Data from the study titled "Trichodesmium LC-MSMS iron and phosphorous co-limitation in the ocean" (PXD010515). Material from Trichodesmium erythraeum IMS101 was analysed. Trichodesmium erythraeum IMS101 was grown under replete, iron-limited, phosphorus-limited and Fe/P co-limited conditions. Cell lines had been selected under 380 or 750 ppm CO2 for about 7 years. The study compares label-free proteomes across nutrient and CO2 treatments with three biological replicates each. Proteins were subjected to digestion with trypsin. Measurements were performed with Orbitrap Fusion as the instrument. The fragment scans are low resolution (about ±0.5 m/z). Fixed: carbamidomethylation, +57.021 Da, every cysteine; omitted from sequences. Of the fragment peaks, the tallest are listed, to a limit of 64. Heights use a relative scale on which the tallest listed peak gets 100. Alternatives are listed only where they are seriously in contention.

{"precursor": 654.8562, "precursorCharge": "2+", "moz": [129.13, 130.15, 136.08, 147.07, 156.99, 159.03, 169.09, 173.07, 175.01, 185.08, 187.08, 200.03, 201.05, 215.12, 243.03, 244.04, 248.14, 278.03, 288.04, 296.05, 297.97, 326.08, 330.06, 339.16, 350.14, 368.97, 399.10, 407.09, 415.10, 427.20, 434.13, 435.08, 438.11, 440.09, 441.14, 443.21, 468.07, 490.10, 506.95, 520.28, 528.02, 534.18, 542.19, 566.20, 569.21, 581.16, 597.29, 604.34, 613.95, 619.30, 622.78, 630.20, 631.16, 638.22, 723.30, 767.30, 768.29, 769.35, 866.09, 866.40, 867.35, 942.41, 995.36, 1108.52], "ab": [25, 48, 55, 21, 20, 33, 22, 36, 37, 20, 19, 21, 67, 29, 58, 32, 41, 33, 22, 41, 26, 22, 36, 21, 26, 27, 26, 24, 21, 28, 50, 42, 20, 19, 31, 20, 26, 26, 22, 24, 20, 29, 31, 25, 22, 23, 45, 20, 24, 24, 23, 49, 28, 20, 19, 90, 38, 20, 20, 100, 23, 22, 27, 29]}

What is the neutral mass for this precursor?
By the relation M = (m/z − 1.00728) × 2, M is 1307.698 Da.

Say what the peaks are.
147.07 [y1 +K], 248.14 [y2 +T], 434.13 [y4 +GE], 597.29 [y5 +Y], 767.30 [y7 +LG], 866.40 [y8 +V], 995.36 [y9 +E], 1108.52 [y10 +L], 201.05 [b2 +LS], 443.21 [b4 +LE], 542.19 [b5 +V], 129.13 [y1-H2O], 296.05 [b3-H2O], 173.07 [a2], 415.10 [a4], 136.08 [Imm-Y], 768.29 [y7 M+1], 867.35 [y8 M+1]

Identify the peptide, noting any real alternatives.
{"LSLEVLGYGETK": 0.99}